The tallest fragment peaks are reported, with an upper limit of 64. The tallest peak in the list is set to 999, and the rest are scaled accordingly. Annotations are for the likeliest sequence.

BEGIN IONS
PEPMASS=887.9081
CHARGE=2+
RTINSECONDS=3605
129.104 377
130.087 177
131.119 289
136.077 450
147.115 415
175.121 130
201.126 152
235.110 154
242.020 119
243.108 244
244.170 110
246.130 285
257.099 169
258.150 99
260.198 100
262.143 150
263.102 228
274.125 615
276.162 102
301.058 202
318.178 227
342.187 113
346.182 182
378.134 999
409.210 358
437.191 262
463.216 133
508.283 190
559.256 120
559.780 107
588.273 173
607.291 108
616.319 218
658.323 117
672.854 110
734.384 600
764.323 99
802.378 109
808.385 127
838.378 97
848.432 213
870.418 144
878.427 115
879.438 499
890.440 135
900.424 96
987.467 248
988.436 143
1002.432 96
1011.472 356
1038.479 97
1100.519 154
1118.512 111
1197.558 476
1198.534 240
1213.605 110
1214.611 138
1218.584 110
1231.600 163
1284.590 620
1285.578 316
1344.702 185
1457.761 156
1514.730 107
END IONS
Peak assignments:
y1-18 129.104
y1-17 130.087
imm. Y 136.077
y1 147.115
a2 235.110
internal LSG 258.150
y2 262.143
b3 378.134
y3 409.210
y4 508.283
internal PEVFD 588.273
y6 734.384
b7 764.323
y7 848.432
y10 1197.558
y11 1284.590
Peptide: FDDLSGEYNPEVFDK (confidence 99%)
Elemental formula: C80H111N17O29
Error: +15.9 ppm
Source protein: Ribosomal RNA processing protein 36 homolog (RRP36, Q96EU6)
Species: Homo sapiens
Order not fixed by the main ion series: F1-D3, G6-E7, P10-E11

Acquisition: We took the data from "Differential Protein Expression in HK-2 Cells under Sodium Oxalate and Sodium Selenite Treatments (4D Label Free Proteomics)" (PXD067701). Species sampled: Homo sapiens. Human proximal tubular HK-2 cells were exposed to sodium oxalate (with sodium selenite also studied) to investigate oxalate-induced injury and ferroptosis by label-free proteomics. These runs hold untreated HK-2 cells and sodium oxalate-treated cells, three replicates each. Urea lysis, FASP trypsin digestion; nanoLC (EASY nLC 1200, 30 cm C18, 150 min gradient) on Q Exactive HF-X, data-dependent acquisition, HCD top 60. Sample conditions: strain: HK-2; material: cells. The peptides come from proteins digested with trypsin. Acquired with HCD fragmentation.